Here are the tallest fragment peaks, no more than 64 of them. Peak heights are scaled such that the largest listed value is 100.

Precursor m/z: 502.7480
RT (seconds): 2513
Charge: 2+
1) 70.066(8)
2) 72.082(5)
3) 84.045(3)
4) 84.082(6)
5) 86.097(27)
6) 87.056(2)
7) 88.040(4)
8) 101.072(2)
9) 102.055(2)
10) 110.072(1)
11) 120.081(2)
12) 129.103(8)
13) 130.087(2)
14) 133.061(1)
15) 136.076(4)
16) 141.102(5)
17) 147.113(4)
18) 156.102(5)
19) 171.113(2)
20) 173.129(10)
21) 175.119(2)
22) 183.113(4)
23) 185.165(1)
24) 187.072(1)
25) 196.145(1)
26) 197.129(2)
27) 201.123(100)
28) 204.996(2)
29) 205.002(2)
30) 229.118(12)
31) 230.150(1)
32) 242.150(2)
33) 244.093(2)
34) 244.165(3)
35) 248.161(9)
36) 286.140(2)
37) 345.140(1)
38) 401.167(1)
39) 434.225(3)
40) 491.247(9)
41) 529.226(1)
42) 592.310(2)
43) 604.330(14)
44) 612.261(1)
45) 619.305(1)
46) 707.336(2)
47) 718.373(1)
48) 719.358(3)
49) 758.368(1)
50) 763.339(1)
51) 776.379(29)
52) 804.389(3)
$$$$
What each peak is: y1 +K = 147.113; y2 +T = 248.161; y4 +GE = 434.225; y5 +G = 491.247; y6 +L = 604.330; y7 +D = 719.358; y8 +G = 776.379; b2 +DI = 229.118; b3 +G = 286.140; b4 +D = 401.167; y1-H2O = 129.103; y1-NH3 = 130.087; y2-H2O = 230.150; y8-H2O = 758.368; a1 = 88.040; a2 = 201.123; internal-IG = 171.113; internal-GE = 187.072; internal-GGE = 244.093; internal-GGET = 345.140; imm. E-H2O = 84.045; imm. K-NH3 = 84.082; imm. L/I = 86.097; imm. E = 102.055
First choice: DIGDLGGETK
Confidence in the match: 0.99
Modifications: none
Calculated monoisotopic mass: 1003.4822 Da
Intensity explained: 76%
Cleavages seen: 7 of 9
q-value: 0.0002
Precursor neutral mass: 1003.481 Da

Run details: Protein digestion was performed with trypsin. The measurements were made on Q Exactive.